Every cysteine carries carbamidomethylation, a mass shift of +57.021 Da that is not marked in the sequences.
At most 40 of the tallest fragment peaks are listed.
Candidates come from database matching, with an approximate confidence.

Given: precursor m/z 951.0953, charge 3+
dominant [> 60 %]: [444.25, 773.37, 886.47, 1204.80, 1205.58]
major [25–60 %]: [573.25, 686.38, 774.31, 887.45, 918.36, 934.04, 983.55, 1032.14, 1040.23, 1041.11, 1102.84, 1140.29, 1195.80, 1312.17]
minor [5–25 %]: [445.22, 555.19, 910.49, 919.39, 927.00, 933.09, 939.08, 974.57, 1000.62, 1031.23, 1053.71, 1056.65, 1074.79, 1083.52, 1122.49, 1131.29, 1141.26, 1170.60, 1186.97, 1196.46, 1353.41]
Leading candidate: KDPSTGEM(ox)EEESTDENGLLSLEPAEK, 90%
PTMs: oxidation on M8
Formula: C116H187N29O52S
Mass error: +1.4 ppm
Bonds covered: 8 of 25
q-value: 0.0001
Protein: Cell surface glycoprotein MUC18 (Mcam, Q8R2Y2)
Organism: Mus musculus
Observed mass: 2850.264 Da
Residues the ladder does not order: K1-E15, P23-K26
Peak annotations: 444.25 y4 | 573.25 y5 | 686.38 y6 | 773.37 y7 | 886.47 y8 | 1056.65 y10 | 1170.60 y11 | 927.00 b17++ | 983.55 b18++ | 1040.23 b19++ | 1083.52 b20++ | 1140.29 b21++ | 1204.80 b22++ | 555.19 y5-H2O | 974.57 b18-H2O++ | 1353.41 b25++ or y25-H2O++ | 445.22 y4 isotope | 774.31 y7 isotope | 887.45 y8 isotope

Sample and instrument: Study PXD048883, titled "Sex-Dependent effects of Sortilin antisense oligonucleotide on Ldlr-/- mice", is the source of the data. Organism of origin: Mus musculus. Conditions of this sample: material: aortic arch; genotype: Ldlr knockout; medium: high-fat diet; time: 15 weeks of treatment; treatment: control antisense oligonucleotide (ASO-CT). Protein digestion was performed with trypsin. Acquisition details: instrument Orbitrap Fusion Lumos, fragmentation CID. The fragment scans are low resolution (about ±0.5 m/z).